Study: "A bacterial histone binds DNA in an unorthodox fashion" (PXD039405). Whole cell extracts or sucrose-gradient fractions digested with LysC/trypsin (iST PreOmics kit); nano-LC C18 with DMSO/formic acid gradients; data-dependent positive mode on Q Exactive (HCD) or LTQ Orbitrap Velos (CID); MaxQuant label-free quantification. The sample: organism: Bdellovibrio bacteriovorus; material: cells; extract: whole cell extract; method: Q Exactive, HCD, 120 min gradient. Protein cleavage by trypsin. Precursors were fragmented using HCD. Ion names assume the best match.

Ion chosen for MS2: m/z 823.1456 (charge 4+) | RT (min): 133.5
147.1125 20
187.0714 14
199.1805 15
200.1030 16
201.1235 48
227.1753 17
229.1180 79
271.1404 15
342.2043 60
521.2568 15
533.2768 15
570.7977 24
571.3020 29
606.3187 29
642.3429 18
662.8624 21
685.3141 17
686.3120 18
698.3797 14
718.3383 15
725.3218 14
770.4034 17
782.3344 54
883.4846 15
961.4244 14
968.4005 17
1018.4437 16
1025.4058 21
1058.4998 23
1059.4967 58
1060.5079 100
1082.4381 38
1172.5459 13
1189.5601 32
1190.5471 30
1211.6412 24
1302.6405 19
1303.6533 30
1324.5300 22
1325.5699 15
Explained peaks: 147.1125 -> y1, 187.0714 -> int. GE, 200.1030 -> int. QA, 201.1235 -> a2, 229.1180 -> b2, 271.1404 -> int. AAQ, 521.2568 -> y5, 571.3020 -> b5, 642.3429 -> b6, 718.3383 -> y8-CH4SO, 725.3218 -> y7, 770.4034 -> b7, 782.3344 -> y8, 883.4846 -> b8, 961.4244 -> y11-CH4SO, 968.4005 -> y10, 1018.4437 -> y12-CH4SO, 1025.4058 -> y11, 1082.4381 -> y12, 1211.6412 -> b11, 1324.5300 -> y16
Matches:
  VETLQAQLQEALAAAQAASAGGGAGGGEGGM[+15.9949]SSAEK: highly likely
Mods: oxidation on M31
Molecular formula: C133H221N41O54S
Precursor error: +0.1 ppm
Bonds covered: 14 of 35
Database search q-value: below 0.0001
Source protein: Uncharacterized protein (Bd2687, Q6MJT1)
Measured neutral mass: 3288.553 Da
Residues whose order the peaks leave open: V1-E2, T3-Q5, Q9-A11, L12-A20, G21-A24, G27-E28, G30-M31, S32-E35